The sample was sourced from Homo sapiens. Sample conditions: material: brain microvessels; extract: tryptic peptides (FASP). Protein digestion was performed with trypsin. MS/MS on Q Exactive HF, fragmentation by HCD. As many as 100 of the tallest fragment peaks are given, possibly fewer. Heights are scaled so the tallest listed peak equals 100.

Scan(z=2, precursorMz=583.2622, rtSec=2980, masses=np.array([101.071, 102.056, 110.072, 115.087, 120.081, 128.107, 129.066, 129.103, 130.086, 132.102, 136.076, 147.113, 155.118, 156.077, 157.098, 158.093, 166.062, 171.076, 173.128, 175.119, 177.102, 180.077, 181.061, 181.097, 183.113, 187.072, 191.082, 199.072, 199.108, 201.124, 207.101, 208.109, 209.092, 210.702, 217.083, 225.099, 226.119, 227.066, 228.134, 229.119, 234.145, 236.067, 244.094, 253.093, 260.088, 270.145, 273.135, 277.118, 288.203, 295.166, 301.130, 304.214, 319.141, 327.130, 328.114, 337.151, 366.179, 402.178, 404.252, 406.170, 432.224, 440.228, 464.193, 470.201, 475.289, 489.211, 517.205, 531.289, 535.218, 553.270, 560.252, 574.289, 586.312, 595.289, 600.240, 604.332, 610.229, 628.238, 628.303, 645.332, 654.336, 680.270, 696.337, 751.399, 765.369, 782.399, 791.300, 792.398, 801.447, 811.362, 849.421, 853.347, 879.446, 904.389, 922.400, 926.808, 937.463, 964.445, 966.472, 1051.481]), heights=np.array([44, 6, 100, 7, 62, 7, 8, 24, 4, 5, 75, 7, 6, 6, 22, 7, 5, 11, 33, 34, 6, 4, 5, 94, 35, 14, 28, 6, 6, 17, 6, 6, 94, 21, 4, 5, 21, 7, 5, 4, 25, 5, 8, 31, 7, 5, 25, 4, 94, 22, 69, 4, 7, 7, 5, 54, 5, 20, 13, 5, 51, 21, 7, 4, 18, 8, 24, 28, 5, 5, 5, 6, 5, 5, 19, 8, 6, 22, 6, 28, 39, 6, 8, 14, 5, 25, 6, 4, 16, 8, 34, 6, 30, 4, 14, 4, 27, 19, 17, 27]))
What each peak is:
- y1 +L, 132.102
- y2 +Y, 295.166
- y3 +H, 432.224
- y4 +Y, 595.289
- y5 +T, 696.337
- y6 +D, 811.362
- y7-NH3, 922.400
- b2-H2O, 209.092
- b3-H2O, 337.151
- b7-H2O, 853.347
- a1, 102.056
- a2, 199.108
- internal TYH, 402.178
- internal YHY, 464.193
- internal DTYH, 517.205
- imm Q, 101.071
- imm H, 110.072
- imm Y, 136.076
Possible identities: {"EPQDTYHYL": "confident"}
PTMs: none
Molecular formula: C53H72N12O18
Calculated mass: 1164.5088 Da
Mass error: +0.9 ppm
Intensity explained: 29%
Observed mass: 1164.510 Da
Peptide ends: one end was not made by the enzyme
Order not fixed by the main ion series: E1-Q3